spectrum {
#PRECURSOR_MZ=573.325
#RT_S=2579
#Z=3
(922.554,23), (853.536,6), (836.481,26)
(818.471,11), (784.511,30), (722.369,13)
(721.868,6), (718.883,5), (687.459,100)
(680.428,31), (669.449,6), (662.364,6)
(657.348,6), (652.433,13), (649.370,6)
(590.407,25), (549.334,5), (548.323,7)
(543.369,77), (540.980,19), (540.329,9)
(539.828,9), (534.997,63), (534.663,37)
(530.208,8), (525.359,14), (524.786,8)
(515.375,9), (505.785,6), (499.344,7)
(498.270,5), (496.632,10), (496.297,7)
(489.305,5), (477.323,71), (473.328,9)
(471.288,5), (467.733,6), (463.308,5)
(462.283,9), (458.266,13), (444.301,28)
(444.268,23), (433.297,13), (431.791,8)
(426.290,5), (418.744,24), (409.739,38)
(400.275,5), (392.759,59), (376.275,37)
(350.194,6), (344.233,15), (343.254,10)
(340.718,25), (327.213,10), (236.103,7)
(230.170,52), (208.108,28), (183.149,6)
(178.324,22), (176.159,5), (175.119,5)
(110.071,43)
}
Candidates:
1. [TMT6plex]-ITVHSS[Phospho]PPLTK[TMT6plex], likely, 70%
2. [TMT6plex]-ITVHS[Phospho]SPPLTK[TMT6plex], long shot, 25%
The site of the modification is ambiguous.
Species: Mus musculus
Explained peaks, taking the likeliest candidate: H immonium at 110.071, cleaved tag at 230.170, b4^2 at 340.718, b1 at 343.254, y4^2 at 344.233, y1 at 376.275, y5^2 at 392.759, b6-H3PO4^2 at 418.744, b2-H2O at 426.290, b2 at 444.301, b6^2 at 467.733, y2 at 477.323, a3 at 515.375, b3-H2O at 525.359, b3 at 543.369, y3 at 590.407, a4 at 652.433, y4-H2O at 669.449, b4 at 680.428, y4 at 687.459, y5 at 784.511, b6-H3PO4 at 836.481, y6-H3PO4 at 853.536

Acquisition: This sample is of Mus musculus origin. Recorded for this sample: strain: C57BL/6J; material: quadriceps muscle; extract: TiO2 phosphopeptide enrichment (acetyl-lysine flow-through); sex: female; mixed groups: young, aged, aged + Corylin, pooled reference. Proteins were proteolysed with trypsin. Note that the instrument was Orbitrap Fusion Lumos.